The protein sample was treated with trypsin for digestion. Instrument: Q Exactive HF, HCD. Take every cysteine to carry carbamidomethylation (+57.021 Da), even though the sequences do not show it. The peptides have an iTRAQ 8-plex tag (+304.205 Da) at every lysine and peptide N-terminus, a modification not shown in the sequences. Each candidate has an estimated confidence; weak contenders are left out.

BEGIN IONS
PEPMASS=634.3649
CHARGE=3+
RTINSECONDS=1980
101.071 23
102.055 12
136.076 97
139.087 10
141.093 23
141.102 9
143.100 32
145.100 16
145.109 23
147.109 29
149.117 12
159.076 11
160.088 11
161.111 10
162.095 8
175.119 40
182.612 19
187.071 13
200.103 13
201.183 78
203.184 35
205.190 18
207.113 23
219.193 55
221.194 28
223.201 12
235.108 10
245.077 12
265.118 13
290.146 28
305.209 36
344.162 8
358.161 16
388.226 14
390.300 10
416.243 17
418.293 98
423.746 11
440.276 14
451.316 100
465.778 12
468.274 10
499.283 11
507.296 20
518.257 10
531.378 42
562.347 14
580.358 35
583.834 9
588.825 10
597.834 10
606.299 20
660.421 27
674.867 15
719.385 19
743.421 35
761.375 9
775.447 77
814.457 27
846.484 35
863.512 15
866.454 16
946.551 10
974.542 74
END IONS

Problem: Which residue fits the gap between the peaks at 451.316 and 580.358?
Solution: The spacing of 129.042 matches glutamate (E), whose residue mass is 129.043.

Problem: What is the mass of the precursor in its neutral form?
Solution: (m/z − 1.00728) × 3 = 1900.073 Da.

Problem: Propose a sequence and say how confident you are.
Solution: {"ILEDAQIAYEK": 0.99}

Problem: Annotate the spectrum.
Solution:
Imm-Q	101.071
Imm-E	102.055
Imm-Y	136.076
internal DA-CO	159.076
internal DA	187.071
internal AQ	200.103
internal AY-CO	207.113
internal AY	235.108
internal ED	245.077
whole tag	305.209
internal LED	358.161
a1	390.300
b1	418.293
y1	451.316
b2	531.378
y2-H2O	562.347
y2	580.358
b3	660.421
y3	743.421
b4	775.447
y4	814.457
b5	846.484
a6	946.551
b6	974.542

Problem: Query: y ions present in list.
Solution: y1, y2, y3 and y4.

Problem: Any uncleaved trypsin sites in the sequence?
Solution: No missed sites.

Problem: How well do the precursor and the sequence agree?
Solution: From the calculated m/z, 634.3662, an error of -2.0 ppm follows.